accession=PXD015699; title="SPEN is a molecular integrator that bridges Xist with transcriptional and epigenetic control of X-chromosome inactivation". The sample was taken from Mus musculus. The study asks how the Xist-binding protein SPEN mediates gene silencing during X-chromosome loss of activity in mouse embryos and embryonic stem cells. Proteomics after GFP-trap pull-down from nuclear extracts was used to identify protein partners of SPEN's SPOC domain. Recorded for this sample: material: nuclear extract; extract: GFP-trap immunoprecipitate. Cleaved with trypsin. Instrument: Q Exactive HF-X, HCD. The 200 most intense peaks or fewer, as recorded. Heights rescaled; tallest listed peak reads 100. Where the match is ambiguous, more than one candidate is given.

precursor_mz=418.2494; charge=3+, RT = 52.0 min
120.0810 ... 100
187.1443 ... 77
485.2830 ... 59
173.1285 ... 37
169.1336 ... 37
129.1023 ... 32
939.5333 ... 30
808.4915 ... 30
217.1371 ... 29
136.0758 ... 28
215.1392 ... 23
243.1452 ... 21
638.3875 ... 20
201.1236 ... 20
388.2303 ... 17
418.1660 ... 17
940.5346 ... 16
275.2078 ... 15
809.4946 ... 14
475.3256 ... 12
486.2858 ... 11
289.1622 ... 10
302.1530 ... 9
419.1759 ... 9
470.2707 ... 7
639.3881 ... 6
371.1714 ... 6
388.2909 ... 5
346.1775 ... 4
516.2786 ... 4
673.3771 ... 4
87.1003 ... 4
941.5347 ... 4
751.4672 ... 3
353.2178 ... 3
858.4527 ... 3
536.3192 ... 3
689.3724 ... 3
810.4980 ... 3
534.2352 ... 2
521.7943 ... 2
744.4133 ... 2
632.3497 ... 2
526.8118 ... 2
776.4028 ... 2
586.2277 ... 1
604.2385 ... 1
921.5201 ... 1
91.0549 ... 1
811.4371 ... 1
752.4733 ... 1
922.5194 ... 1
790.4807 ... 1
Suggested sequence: VTIMGIYSIKK - 99%
Modifications: none; Chemical formula: C58H101N13O15S; Mass error: +0.2 ppm; Matched intensity: 40%; Cleavages seen: 8 of 10; Protein: DNA replication licensing factor MCM5 (Mcm5, P49718); Protein's organism: Mus musculus; Residues whose order the peaks leave open: V1-T2
Ion assignments: 129.1023 = y1-H2O; 136.0758 = imm(Y); 173.1285 = a2; 201.1236 = b2; 275.2078 = y2; 302.1530 = int(IMG); 346.1775 = int(TIM); 388.2909 = y3; 470.2707 = y8++; 475.3256 = y4; 526.8118 = y9++; 638.3875 = y5; 639.3881 = y5 isotope; 751.4672 = y6; 752.4733 = y6 isotope; 790.4807 = y7-H2O; 808.4915 = y7; 809.4946 = y7 isotope; 810.4980 = y7 2nd isotope; 921.5201 = y8-H2O; 922.5194 = y8-H2O isotope; 939.5333 = y8; 940.5346 = y8 isotope; 941.5347 = y8 2nd isotope
Likely also present: IVALNAHTFLR, charge 3, m/z 418.92; its peaks: 536.3192 = y4; 673.3771 = y5; 744.4133 = y6; 858.4527 = y7